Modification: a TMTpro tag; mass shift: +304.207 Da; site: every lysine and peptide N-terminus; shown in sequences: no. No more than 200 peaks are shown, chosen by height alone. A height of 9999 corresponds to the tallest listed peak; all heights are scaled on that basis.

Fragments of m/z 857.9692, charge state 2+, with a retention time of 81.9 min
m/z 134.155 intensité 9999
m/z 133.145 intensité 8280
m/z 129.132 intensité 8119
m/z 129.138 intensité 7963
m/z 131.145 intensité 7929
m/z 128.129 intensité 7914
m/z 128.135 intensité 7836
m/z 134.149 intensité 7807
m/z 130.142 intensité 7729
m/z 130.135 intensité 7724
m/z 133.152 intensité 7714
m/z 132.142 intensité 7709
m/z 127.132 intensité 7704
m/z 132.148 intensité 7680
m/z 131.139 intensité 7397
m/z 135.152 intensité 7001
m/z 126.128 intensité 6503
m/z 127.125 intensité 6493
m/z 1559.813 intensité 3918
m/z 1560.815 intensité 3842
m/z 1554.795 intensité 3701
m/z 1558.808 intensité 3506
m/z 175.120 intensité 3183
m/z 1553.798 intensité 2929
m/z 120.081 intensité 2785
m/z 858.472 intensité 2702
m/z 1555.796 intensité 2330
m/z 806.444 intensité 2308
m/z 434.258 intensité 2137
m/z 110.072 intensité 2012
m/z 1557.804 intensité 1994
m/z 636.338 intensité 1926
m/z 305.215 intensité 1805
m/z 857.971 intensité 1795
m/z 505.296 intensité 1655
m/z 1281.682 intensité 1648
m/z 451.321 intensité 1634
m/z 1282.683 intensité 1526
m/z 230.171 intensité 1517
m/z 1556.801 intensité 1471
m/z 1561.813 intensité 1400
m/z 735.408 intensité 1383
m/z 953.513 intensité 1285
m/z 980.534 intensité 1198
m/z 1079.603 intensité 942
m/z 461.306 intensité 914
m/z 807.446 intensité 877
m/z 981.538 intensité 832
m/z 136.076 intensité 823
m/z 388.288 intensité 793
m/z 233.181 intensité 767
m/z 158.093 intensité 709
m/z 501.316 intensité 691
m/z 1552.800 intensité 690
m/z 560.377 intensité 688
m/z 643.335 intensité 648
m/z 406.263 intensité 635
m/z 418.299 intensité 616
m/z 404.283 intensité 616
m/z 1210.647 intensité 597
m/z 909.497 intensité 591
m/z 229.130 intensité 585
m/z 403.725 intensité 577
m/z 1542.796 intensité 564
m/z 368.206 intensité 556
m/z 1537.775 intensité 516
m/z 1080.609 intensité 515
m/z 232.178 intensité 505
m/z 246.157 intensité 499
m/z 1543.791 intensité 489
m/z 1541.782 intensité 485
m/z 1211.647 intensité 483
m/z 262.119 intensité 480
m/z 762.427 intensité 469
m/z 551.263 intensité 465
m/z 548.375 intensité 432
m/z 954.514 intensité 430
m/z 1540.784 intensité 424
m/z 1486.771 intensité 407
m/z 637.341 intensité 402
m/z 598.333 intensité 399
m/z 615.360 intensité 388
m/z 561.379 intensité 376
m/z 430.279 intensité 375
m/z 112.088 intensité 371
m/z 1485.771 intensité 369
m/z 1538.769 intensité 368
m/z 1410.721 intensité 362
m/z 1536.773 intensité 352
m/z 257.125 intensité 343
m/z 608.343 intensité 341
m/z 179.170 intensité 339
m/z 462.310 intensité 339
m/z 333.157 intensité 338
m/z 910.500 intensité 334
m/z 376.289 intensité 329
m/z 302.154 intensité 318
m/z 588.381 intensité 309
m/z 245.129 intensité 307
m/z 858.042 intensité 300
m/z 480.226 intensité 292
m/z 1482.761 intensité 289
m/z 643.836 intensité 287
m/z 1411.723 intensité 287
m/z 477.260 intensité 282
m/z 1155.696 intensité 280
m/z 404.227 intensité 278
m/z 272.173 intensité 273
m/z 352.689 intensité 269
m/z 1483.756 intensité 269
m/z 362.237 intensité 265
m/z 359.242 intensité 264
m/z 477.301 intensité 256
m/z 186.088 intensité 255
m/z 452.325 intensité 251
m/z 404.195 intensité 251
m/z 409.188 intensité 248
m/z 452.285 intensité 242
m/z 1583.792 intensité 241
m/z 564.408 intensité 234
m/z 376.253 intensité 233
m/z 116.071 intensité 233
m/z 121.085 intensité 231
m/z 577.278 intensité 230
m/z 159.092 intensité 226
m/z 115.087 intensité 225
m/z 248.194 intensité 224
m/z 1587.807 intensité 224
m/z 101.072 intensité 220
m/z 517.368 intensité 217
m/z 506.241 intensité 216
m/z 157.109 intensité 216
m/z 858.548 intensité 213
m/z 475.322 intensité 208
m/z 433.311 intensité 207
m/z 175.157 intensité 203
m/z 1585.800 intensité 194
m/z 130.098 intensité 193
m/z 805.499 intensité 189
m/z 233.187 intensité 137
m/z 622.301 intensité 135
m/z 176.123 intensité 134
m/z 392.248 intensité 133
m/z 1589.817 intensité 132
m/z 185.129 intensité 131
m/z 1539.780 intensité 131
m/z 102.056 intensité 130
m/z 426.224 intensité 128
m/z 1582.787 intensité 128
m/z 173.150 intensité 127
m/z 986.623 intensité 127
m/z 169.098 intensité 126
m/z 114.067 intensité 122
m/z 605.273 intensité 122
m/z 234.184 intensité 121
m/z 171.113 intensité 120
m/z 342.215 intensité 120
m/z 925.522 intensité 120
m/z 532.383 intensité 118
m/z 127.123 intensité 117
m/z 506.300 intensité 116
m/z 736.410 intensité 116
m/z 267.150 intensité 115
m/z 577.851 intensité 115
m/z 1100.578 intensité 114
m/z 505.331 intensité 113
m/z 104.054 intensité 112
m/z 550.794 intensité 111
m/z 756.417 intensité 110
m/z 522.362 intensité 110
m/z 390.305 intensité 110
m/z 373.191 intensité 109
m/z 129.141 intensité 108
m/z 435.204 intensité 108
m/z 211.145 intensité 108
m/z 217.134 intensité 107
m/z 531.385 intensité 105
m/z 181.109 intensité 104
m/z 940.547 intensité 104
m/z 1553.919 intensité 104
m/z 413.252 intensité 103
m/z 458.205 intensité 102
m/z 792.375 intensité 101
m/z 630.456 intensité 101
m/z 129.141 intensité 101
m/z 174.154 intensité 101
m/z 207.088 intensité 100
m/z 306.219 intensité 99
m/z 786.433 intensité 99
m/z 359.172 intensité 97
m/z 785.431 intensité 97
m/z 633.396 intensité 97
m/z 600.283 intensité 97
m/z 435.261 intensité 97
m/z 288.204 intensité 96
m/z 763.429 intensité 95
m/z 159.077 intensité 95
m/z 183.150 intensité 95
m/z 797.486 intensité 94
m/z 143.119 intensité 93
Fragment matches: 175.120 = y1, 246.157 = y2, 359.242 = y3, 430.279 = y4, 501.316 = y5, 615.360 = y6, 762.427 = y7, 909.497 = y8, 980.534 = y9, 1079.603 = y10, 1210.647 = y11, 1281.682 = y12, 434.258 = b1, 505.296 = b2, 636.338 = b3, 735.408 = b4, 806.444 = b5, 953.513 = b6, 1100.578 = b7, 157.109 = y1-H2O, 158.093 = y1-NH3, 229.130 = y2-NH3, 342.215 = y3-NH3, 413.252 = y4-NH3, 598.333 = y6-NH3, 406.263 = a1, 477.301 = a2, 608.343 = a3, 925.522 = a6, 857.971 = precursor++, 257.125 = internal NAA, 302.154 = internal AMV, 333.157 = internal FNA, 373.191 = internal AMVA, 404.195 = internal FNAA, 409.188 = internal FFN, 480.226 = internal AFFN, 102.056 = immonium E, 104.054 = immonium M, 112.088 = immonium R-NH3, 120.081 = immonium F, 305.215 = whole tag, 126.128 = reporter, 127.123 = reporter, 127.125 = reporter, 127.132 = reporter, 128.129 = reporter, 128.135 = reporter, 129.132 = reporter, 129.138 = reporter, 129.141 = reporter, 129.141 = reporter, 130.135 = reporter, 130.142 = reporter, 131.139 = reporter, 131.145 = reporter, 132.142 = reporter, 132.148 = reporter, 133.145 = reporter, 133.152 = reporter, 134.149 = reporter, 134.155 = reporter, 135.152 = reporter, 121.085 = immonium F isotope, 176.123 = y1 isotope, 306.219 = whole tag isotope, 435.261 = b1 isotope, 506.300 = b2 isotope, 637.341 = b3 isotope, 736.410 = b4 isotope, 763.429 = y7 isotope, 807.446 = b5 isotope, 858.472 = precursor++ isotope, 910.500 = y8 isotope, 954.514 = b6 isotope, 981.538 = y9 isotope, 1080.609 = y10 isotope, 1211.647 = y11 isotope, 1282.683 = y12 isotope
First choice: EAMVAFFNAAIAR
Match probability: 0.99
Mods: only the fixed ones
Formula: C72[13C]7H124N18[15N]2O20S
Bonds covered: 12 of 12
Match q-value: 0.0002
Species: Mus musculus
Measured neutral mass: 1713.924 Da
Order taken from the database: none

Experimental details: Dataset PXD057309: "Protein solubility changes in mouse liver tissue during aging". Sample source (organism): Mus musculus. The sample: run type: fraction series; material: liver; fraction: 22. Protease: trypsin. Instrument = Orbitrap Exploris 480; fragmentation = HCD.